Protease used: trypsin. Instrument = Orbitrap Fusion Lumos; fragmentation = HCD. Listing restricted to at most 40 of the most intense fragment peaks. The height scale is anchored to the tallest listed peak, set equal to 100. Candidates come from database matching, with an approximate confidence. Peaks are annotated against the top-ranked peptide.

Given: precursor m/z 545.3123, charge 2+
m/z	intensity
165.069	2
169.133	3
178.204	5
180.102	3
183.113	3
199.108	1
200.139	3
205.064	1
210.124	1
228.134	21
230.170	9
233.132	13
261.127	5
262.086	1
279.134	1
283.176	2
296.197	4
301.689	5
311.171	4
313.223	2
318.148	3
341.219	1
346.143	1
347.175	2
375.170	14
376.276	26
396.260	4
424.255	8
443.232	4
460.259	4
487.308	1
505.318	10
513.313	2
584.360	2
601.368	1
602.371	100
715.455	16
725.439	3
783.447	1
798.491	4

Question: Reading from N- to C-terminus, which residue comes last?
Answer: Lysine (K)

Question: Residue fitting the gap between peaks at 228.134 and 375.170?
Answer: With a residue mass of 147.035, methionine (M) with oxidation matches the gap of 147.036.

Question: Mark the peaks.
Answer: 376.276 y1+ +K[+229.1629], 505.318 y2+ +E, 602.371 y3+ +P, 715.455 y4+ +L, 228.134 b3+ +GGI, 375.170 b4+ +M[+15.9949], 487.308 y2-H2O+, 584.360 y3-H2O+, 798.491 y5-CH4SO+, 210.124 b3-H2O+, 311.171 b4-CH4SO+, 424.255 b5-CH4SO+, 200.139 a3+, 347.175 a4+, 513.313 prec-CH4SO++, 233.132 int IM[+15.9949]-CO, 261.127 int IM[+15.9949], 318.148 int GIM[+15.9949], 230.170 tag ion

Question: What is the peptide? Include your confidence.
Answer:
* GGIM[+15.9949]LPEK[+229.1629]	high, 99%

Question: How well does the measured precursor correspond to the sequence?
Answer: Calculated m/z: 545.3124; error: -0.2 ppm.

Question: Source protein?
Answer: 10 kDa heat shock protein, mitochondrial (Hspe1, Q64433), residues 29 to 36 (shared; other genes: 1).

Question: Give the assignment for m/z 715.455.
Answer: m/z 715.455 = y4+; the last 4 residues (LPEK), charge 1+.

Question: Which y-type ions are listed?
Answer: y1, y2, y3 and y4.